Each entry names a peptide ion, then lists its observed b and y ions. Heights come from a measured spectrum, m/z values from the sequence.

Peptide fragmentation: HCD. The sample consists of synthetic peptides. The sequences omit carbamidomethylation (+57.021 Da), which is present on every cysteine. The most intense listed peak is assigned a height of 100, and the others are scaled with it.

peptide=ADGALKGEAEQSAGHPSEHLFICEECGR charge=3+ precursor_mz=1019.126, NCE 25
175.1190 -> 7 y1
244.0928 -> 31 b3
315.1299 -> 76 b4
392.1711 -> 13 y3
428.2140 -> 37 b5
556.3090 -> 13 b6
711.8340 -> 36 b15^2
742.3730 -> 16 b8
810.2869 -> 42 y6
817.3585 -> 91 y13^2
868.3977 -> 21 b18^2
885.8879 -> 20 y14^2
914.3987 -> 37 y15^2
923.3710 -> 29 y7
936.9272 -> 22 b19^2
942.4527 -> 17 b10
993.4692 -> 46 b20^2
1070.4393 -> 43 y8
1123.5454 -> 18 b22^2
1157.5024 -> 17 y20^2
1183.5234 -> 24 y9
1250.5344 -> 100 y22^2
1285.6019 -> 16 b14
1314.5819 -> 20 y23^2
1320.5824 -> 18 y10
1422.6608 -> 27 b15
1633.7097 -> 46 y13

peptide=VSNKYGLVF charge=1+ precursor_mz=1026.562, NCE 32
187.1077 -> 14 b2
301.1506 -> 23 b3
429.2456 -> 53 b4
592.3090 -> 100 b5
649.3304 -> 59 b6
726.4185 -> 14 y6
762.4145 -> 57 b7
861.4828 -> 24 b8

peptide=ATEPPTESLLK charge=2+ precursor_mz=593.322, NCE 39
147.1128 -> 29 y1
173.0921 -> 20 b2
260.1969 -> 18 y2
302.1347 -> 1 b3
373.2809 -> 7 y3
394.2316 -> 40 y7^2
442.7580 -> 61 y8^2
460.3130 -> 25 y4
589.3555 -> 15 y5
690.4033 -> 28 y6
787.4560 -> 100 y7
884.5088 -> 90 y8
1013.5513 -> 3 y9

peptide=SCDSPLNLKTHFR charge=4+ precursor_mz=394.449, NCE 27
175.1190 -> 12 y1
230.1268 -> 4 y3^2
248.0699 -> 31 b2
280.6506 -> 4 y4^2
322.1874 -> 16 y2
344.6981 -> 24 y5^2
363.0969 -> 16 b3
375.8891 -> 73 y9^3
401.2401 -> 31 y6^2
404.8998 -> 12 y10^3
443.2421 -> 2 y11^3
450.1289 -> 46 b4
458.2616 -> 100 y7^2
459.2463 -> 24 y3
496.5856 -> 5 y12^3
514.8036 -> 42 y8^2
547.1817 -> 26 b5
560.2939 -> 73 y4
563.3300 -> 87 y9^2
606.8460 -> 15 y10^2
664.3595 -> 5 y11^2
688.3889 -> 44 y5
801.4730 -> 10 y6
915.5159 -> 8 y7

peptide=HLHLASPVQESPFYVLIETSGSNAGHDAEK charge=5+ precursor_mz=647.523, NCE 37
147.1128 -> 85 y1
251.1503 -> 64 b2
276.1554 -> 28 y2
347.1925 -> 21 y3
378.7112 -> 28 b7^2
388.2092 -> 40 b3
428.2454 -> 61 b8^2
462.2195 -> 52 y4
492.2747 -> 84 b9^2
493.2203 -> 40 y10^2
501.2932 -> 34 b4
536.7363 -> 53 y11^2
556.7960 -> 56 b10^2
572.3303 -> 54 b5
587.2602 -> 68 y12^2
599.2784 -> 53 y5
600.3120 -> 51 b11^2
648.8384 -> 32 b12^2
656.2998 -> 93 y6
659.3624 -> 88 b6
722.3726 -> 78 b13^2
727.3369 -> 78 y7
803.9042 -> 62 b14^2
855.4835 -> 100 b8
928.4119 -> 43 y9
985.4333 -> 67 y10
1072.4653 -> 87 y11
1112.5847 -> 28 b10
1173.5131 -> 91 y12
1199.6167 -> 43 b11
1302.5557 -> 58 y13
1415.6398 -> 26 y14

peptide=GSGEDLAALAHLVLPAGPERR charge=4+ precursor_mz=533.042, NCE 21
145.0608 -> 15 b2
166.1137 -> 1 y2^2
331.1248 -> 5 b4
415.5789 -> 1 y11^3
439.2580 -> 2 y12^3
446.1518 -> 2 b5
448.2591 -> 1 y8^2
476.9526 -> 4 y13^3
497.7932 -> 4 y9^2
500.6317 -> 11 y14^3
511.7487 -> 1 b11^2
524.3107 -> 28 y15^3
554.3353 -> 2 y10^2
559.2358 -> 1 b6
562.0054 -> 16 y16^3
600.3477 -> 53 y17^3
622.8647 -> 3 y11^2
643.3619 -> 18 y18^3
658.3833 -> 4 y12^2
662.3691 -> 100 y19^3
685.3740 -> 1 y6
714.9254 -> 2 y13^2
750.4439 -> 4 y14^2
785.9625 -> 3 y15^2

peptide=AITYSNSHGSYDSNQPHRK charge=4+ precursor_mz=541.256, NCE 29
147.1128 -> 2 y1
185.1284 -> 15 b2
269.1664 -> 1 y4^2
286.1761 -> 3 b3
433.7332 -> 7 y7^2
475.8921 -> 1 y12^3
537.3256 -> 7 y4
542.9171 -> 3 y14^3
571.9278 -> 17 y15^3
620.6030 -> 1 b17^3
626.2822 -> 26 y16^3
644.8051 -> 6 y11^2
659.9648 -> 100 y17^3
697.6595 -> 2 y18^3
713.3345 -> 5 y12^2
756.8505 -> 4 y13^2
813.8720 -> 3 y14^2
857.3880 -> 16 y15^2
938.9197 -> 3 y16^2

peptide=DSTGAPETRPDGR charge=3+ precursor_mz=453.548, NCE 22
175.1190 -> 1 y1
203.0663 -> 14 b2
232.1404 -> 8 y2
304.1139 -> 1 b3
351.1881 -> 9 y6^2
361.1354 -> 1 b4
415.7094 -> 1 y7^2
432.1725 -> 4 b5
444.2201 -> 1 y4
464.2358 -> 71 y8^2
499.7543 -> 16 y9^2
528.2651 -> 100 y10^2
578.7889 -> 74 y11^2
622.3049 -> 1 y12^2

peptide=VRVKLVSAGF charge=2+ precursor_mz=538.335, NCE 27
166.0863 -> 51 y1
223.1077 -> 88 y2
256.1768 -> 9 b2
294.1448 -> 27 y3
348.2500 -> 9 b6^2
355.2452 -> 8 b3
381.1768 -> 31 y4
391.7660 -> 14 b7^2
427.2845 -> 80 b8^2
455.7953 -> 59 b9^2
480.2453 -> 10 y5
483.3402 -> 18 b4
593.3293 -> 5 y6
596.4243 -> 25 b5
695.4927 -> 100 b6
721.4243 -> 5 y7
782.5247 -> 29 b7
820.4927 -> 9 y8
853.5618 -> 40 b8
910.5833 -> 19 b9